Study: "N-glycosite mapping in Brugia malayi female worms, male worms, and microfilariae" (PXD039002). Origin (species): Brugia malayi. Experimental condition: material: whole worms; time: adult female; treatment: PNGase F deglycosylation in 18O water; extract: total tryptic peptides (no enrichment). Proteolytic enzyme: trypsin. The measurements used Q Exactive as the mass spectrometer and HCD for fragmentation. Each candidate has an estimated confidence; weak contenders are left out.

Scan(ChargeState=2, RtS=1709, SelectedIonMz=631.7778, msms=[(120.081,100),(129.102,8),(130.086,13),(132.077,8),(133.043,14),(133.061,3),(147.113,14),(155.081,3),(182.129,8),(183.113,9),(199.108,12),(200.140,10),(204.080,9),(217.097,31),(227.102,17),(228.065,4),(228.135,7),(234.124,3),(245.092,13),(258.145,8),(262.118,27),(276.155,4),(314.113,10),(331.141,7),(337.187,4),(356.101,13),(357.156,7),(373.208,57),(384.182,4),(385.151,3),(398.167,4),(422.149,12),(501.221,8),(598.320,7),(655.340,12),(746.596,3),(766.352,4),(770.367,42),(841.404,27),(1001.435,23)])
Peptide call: FNC[Carbamidomethyl]AN[Deamidated]GGPAPEK
Match probability: 0.99
Modifications: carbamidomethylation on C3 and deamidation on N5 | Elemental formula: C53H79N15O19S | Calculated mass: 1261.5397 Da | Error: +1.0 ppm | Intensity explained: 74% | Bonds covered: 8 of 11 | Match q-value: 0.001 | Protein: phosphoglucomutase (alpha-D-glucose-1,6-bisphosphate-dependent) (Bm13746, A0A1I9G399) | Species: Brugia malayi | Precursor neutral mass: 1261.541 Da
Peak identities:
- 120.081: F immonium
- 373.208: y(3)
- 770.367: y(8)
- 262.118: b(2)
- 841.404: y(9)
- 1001.435: y(10)
- 227.102: PE internal
- 147.113: y(1)
- 133.043: C(cam) immonium
- 245.092: b(2)-NH3
- 130.086: y(1)-NH3
- 422.149: b(3)
- 199.108: PE-CO internal
- 655.340: y(7)
- 129.102: y(1)-H2O
- 501.221: y(10)²⁺
- 258.145: y(2)-H2O
- 598.320: y(6)
- 276.155: y(2)
- 155.081: GP internal
- 234.124: a(2)